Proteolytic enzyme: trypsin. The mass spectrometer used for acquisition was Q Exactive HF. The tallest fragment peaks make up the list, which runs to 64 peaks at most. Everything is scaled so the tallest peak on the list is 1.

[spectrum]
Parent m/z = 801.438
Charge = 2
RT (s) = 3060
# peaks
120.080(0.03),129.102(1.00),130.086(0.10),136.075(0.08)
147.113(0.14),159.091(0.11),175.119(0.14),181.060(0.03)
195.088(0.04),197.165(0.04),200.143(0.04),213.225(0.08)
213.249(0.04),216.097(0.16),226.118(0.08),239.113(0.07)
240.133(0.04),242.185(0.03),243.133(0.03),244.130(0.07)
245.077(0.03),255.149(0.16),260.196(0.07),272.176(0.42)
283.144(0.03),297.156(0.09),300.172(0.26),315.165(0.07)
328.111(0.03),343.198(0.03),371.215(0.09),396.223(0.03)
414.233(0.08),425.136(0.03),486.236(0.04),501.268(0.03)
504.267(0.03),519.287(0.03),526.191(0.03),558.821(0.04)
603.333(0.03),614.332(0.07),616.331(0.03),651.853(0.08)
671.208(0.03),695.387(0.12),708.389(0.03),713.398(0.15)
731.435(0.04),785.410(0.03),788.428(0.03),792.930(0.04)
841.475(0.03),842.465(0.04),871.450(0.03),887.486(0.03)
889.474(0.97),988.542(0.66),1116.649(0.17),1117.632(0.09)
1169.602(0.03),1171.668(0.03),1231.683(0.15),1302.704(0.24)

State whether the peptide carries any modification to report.
No, none to report.

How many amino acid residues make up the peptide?
The peptide is 15 residues long.

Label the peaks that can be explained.
175.119,y1+
519.287,y5+
889.474,y9+
988.542,y10+
1116.649,y11+
558.821,y11++
1231.683,y12+
616.331,y12++
1302.704,y13+
651.853,y13++
708.389,y14++
300.172,b2+
371.215,b3+
486.236,b4+
614.332,b5+
713.398,b6+
785.410,y8-NH3+
871.450,y9-H2O+
695.387,b6-H2O+
272.176,a2+
792.930,precursor-NH3++
244.130,int DK
315.165,int ADK
343.198,int DKV
414.233,int ADKV
159.091,immonium W

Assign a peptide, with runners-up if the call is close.
WLADKVSPSVASSVR, 0.99

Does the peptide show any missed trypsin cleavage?
The number of missed sites is 1: after K5.